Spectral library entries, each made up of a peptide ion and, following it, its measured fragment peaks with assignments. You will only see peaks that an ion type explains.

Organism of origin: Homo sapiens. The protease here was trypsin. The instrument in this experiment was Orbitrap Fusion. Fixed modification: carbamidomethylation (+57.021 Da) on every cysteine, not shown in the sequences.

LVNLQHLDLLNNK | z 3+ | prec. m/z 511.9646
129.102 | 662 y1-H2O
130.086 | 175 y1-NH3
147.113 | 223 y1
185.165 | 1000 a2
213.160 | 214 b2
244.130 | 144 y2-NH3
261.157 | 169 y2
366.177 | 145 internal HLD
375.198 | 201 y3
488.287 | 105 y4
601.369 | 100 y5
661.361 | 167 y11^2
716.397 | 212 y6
829.483 | 197 y7
933.505 | 108 b8
966.541 | 361 y8
Confidence in the match: confident, 99%